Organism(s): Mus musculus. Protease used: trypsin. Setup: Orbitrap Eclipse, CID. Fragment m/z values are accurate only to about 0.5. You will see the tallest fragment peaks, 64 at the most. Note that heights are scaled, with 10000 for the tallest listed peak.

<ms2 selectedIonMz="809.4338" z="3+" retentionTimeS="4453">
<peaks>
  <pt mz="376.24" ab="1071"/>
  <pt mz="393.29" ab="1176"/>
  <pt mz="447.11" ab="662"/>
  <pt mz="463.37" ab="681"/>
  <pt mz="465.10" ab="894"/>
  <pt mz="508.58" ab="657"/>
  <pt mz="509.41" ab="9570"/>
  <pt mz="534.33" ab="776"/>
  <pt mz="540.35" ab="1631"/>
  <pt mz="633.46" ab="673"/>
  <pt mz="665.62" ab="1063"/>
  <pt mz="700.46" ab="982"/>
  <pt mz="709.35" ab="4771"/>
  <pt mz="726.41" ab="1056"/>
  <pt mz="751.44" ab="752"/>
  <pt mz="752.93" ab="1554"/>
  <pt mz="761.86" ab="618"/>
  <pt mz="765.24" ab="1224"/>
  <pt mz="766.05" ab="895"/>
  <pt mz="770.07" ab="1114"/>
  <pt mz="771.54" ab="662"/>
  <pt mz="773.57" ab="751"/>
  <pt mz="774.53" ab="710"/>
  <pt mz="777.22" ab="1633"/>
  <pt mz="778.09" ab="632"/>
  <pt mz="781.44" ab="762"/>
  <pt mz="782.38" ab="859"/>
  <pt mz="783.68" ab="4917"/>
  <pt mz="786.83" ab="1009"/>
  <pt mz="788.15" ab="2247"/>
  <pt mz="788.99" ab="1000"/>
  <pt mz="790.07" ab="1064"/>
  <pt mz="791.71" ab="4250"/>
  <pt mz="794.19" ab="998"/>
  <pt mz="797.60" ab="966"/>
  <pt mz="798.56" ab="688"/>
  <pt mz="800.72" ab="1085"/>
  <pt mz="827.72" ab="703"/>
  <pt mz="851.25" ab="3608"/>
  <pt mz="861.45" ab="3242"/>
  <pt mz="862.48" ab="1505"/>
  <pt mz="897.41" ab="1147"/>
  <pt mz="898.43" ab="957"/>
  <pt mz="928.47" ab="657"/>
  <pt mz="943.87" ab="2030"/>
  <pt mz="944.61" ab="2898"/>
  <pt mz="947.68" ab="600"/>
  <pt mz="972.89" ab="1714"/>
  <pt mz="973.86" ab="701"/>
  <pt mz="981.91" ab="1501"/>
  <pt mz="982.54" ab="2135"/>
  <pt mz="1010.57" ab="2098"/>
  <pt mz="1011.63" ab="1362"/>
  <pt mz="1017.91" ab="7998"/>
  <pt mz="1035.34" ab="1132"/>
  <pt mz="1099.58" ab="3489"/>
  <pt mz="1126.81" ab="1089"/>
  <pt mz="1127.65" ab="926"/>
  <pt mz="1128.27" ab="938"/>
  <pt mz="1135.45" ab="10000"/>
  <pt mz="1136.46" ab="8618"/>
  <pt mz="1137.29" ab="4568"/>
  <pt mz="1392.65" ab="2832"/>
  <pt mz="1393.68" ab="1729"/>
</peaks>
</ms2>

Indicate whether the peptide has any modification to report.
Yes. Modification entry: a TMT 6/10/11-plex tag on the N-terminus and a TMT 6/10/11-plex tag on K17.

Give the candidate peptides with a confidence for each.
1) [+229.1629]-YFWGNLPGMNRPVMASK[+229.1629] (0.99)

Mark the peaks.
ion	m/z
y1	376.24
b1	393.29
y2	463.37
y7(2+)	509.41
y3	534.33
b2	540.35
y4	665.62
y11(2+)	709.35
b3	726.41
b11(2+)	783.68
y14(2+)	851.25
y6	861.45
y6 iso1	862.48
b5	897.41
y15(2+)	943.87
b15(2+) or a6	982.54
b6	1010.57
b6 iso1	1011.63
y16(2+) or y7	1017.91

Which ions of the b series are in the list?
b1, b2, b3, b5, b6 and b11.